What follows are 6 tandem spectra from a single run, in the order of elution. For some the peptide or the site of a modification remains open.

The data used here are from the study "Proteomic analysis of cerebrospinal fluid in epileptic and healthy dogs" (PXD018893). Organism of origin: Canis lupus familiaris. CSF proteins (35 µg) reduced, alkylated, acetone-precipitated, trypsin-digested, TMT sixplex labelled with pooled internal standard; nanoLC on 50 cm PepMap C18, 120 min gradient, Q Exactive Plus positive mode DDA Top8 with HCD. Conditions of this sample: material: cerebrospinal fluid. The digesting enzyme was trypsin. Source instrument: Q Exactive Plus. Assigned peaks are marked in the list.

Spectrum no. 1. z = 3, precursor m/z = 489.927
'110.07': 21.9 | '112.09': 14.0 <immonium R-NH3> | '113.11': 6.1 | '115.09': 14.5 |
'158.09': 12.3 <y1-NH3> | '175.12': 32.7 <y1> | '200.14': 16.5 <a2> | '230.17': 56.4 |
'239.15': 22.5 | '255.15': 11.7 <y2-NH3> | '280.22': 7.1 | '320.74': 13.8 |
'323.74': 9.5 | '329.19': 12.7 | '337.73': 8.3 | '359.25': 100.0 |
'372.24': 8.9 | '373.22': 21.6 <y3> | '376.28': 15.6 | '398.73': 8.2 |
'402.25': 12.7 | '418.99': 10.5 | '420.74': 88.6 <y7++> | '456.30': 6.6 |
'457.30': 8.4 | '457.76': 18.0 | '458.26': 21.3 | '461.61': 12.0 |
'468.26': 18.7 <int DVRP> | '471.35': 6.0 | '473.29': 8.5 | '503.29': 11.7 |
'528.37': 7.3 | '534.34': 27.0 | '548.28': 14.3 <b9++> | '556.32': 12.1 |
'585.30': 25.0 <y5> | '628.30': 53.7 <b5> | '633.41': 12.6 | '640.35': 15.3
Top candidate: NLREDVRPDTPR
Reliability: moderate, 70%
Other contenders: something unlisted (very low, 30%)

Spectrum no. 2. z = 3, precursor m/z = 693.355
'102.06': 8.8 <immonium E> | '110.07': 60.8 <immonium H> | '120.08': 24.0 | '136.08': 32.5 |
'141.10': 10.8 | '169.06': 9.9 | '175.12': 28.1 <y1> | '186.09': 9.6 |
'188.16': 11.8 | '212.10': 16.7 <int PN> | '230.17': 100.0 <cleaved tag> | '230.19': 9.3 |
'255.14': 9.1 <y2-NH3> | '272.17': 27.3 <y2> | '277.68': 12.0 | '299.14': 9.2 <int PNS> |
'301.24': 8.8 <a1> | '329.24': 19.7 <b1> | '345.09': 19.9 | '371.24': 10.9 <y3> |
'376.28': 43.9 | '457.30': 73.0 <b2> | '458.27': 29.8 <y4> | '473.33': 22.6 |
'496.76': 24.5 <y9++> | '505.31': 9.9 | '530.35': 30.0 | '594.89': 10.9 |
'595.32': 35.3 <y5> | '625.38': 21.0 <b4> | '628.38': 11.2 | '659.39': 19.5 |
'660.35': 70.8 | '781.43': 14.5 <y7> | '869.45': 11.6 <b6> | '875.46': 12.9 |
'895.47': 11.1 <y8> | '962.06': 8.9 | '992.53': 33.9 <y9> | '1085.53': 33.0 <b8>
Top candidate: (tmt)-VQPAEDTDPNSVHSVPR picked at isotope +1
Reliability: very high, 99%
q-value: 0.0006

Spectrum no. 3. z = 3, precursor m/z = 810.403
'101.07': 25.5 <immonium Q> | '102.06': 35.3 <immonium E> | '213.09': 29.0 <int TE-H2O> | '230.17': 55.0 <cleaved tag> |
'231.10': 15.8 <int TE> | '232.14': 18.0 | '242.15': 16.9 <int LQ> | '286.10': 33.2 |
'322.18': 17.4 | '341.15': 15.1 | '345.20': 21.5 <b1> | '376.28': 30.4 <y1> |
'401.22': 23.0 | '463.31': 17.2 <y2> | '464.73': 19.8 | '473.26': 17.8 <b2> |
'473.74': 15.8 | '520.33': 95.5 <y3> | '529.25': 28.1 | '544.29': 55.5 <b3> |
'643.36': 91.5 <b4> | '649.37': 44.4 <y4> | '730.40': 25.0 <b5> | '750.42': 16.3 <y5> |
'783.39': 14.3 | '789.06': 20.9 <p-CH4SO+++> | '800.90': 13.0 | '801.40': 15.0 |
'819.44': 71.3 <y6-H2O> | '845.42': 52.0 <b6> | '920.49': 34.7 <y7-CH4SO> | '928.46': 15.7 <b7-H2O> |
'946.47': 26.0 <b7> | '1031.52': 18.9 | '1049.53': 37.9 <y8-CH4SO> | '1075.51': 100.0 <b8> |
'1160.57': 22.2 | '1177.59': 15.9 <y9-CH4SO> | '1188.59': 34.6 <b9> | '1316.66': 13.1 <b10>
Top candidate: (tmt)-DQAVSDTELQEM(ox)STEGSK(tmt)
Reliability: high, 90%
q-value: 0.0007; Protein: Clusterin (CLU, P25473); Position in protein: 23-40; Organism: Canis lupus

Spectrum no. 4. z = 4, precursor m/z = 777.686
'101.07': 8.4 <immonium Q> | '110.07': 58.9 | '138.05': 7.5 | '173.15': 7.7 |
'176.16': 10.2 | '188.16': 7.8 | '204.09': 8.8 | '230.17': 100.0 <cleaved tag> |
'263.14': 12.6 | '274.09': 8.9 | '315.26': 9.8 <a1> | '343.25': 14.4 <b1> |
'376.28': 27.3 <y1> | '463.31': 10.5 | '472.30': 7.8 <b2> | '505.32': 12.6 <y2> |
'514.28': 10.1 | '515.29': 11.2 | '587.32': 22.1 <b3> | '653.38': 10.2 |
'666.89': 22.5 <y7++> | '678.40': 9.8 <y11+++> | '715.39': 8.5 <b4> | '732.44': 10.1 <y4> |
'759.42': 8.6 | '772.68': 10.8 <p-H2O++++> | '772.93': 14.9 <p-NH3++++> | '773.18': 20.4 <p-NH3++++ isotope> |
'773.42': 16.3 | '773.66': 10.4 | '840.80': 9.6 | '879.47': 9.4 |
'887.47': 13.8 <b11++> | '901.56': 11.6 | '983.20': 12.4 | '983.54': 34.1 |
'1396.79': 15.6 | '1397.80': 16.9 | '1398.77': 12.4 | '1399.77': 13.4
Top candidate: (tmt)-IEDQTQEEVK(tmt)DNK(tmt)ENIEK(tmt) picked at isotope +2
Reliability: very high, 99%
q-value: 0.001; Protein: Secretogranin-2 (SCG2, A0A8I3NTU0); Position in protein: 258-275; Organism: Canis lupus

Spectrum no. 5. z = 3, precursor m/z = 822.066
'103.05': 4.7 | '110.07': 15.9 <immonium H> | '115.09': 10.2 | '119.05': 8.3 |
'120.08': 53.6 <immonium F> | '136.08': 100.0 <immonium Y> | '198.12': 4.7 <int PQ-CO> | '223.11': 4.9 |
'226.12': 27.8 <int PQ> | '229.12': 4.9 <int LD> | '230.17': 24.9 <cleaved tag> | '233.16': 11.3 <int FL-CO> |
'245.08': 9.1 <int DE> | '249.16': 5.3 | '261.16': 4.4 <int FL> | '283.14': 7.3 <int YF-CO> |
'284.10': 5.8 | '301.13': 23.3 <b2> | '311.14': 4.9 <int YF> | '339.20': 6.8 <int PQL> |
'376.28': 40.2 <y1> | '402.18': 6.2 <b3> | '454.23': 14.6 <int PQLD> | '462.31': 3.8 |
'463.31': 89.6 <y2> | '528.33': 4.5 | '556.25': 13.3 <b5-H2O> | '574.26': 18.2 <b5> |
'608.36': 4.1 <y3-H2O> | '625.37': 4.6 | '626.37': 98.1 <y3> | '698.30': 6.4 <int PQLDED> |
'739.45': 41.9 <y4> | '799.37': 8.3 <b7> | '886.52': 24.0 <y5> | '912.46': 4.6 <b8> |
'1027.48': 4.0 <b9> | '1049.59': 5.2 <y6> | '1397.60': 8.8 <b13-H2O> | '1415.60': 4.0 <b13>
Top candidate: YHTTAPQLDEDGSYFLYSK(tmt)
Reliability: very high, 99%
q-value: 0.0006

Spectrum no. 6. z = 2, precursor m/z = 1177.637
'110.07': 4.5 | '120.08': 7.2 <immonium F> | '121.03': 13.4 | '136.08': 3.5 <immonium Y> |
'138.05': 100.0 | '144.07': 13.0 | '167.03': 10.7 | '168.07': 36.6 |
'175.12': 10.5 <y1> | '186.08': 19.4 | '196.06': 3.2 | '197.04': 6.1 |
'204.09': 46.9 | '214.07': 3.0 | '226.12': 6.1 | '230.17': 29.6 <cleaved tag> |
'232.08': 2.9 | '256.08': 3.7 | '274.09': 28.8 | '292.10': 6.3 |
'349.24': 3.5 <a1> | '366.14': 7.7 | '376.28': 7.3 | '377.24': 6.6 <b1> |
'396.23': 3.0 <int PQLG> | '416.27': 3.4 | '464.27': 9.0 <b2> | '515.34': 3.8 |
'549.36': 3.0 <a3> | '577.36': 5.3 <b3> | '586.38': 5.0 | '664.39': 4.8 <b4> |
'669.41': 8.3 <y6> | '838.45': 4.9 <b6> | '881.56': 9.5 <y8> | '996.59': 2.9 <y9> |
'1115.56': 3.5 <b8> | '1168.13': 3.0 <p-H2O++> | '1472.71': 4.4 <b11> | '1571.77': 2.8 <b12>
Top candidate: (tmt)-FSISSSYNLEDVLPQLGVR picked at isotope +1
Reliability: very high, 99%
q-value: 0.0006; Protein: Serpin family A member 3 (SERPINA3, A0A8P0NIS8); Position in protein: 317-335; Organism: Canis lupus